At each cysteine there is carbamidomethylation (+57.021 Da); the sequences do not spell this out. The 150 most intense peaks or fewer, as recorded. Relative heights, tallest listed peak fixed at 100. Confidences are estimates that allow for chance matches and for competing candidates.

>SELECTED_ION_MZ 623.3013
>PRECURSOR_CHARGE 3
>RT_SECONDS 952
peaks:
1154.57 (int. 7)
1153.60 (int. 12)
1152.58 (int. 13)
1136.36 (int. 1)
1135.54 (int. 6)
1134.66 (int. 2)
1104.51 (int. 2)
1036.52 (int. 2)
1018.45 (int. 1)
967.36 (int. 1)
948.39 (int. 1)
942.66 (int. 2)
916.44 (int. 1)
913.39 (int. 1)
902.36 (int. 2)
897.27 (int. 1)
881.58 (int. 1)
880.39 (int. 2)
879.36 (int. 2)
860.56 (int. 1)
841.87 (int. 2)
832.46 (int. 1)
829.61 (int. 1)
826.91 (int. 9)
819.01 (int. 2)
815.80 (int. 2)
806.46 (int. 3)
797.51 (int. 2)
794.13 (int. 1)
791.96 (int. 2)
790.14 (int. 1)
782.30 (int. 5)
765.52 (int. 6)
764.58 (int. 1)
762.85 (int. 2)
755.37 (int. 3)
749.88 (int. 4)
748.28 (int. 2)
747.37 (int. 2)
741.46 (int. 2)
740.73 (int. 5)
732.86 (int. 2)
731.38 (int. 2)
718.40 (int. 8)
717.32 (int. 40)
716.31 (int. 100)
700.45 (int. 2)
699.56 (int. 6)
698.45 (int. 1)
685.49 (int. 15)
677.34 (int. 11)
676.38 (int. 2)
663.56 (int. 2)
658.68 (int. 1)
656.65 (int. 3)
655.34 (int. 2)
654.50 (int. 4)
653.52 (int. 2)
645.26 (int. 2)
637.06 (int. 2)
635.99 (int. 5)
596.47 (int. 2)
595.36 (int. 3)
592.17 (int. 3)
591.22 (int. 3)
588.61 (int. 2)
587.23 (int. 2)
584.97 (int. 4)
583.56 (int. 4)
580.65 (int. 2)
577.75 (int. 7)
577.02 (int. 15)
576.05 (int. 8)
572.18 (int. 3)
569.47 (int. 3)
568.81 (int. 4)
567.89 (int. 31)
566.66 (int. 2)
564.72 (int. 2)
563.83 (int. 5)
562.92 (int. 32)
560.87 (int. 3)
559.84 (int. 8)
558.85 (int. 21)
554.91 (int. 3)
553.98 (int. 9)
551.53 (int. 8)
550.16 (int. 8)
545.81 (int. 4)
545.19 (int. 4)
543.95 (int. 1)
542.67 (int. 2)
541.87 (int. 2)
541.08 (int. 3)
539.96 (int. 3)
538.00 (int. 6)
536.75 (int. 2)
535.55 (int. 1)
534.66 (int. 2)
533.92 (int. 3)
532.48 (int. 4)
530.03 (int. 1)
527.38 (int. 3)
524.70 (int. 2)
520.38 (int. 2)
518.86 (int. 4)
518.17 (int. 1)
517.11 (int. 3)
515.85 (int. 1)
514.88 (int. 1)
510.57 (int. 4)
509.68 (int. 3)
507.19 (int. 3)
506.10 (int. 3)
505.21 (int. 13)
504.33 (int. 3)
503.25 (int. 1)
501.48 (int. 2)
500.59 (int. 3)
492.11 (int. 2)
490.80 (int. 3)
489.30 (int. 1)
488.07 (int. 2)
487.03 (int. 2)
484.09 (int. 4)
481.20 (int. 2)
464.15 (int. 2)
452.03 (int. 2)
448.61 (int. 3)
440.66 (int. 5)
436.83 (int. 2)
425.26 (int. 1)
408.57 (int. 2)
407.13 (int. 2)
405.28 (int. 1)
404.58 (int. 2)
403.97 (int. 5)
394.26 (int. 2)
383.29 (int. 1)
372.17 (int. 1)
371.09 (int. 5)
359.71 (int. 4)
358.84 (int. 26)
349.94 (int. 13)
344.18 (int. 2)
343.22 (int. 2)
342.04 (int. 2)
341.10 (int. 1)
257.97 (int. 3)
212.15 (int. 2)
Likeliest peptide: [+27.9949]-DNLQHKDSSVPNTGTAR
Probability correct: 0.80
Neutral mass: 1866.882 Da
Fragment matches:
ion	m/z
y5	505.21
y7	716.31
y7++	358.84
y13++	685.49
b2	257.97
b3	371.09
b10	1152.58
b10++	577.02
b10-H2O++	567.89
b3 iso1	372.17
y5 iso1	506.10
y7 iso1	717.32

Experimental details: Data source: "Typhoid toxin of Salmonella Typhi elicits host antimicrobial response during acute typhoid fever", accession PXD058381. This one is from Homo sapiens. Sample conditions: material: blood plasma, immunodepleted of 14 abundant proteins. Digestion protease: trypsin. Acquired on LTQ Orbitrap Elite with CID. Fragment tolerance: 0.5 m/z.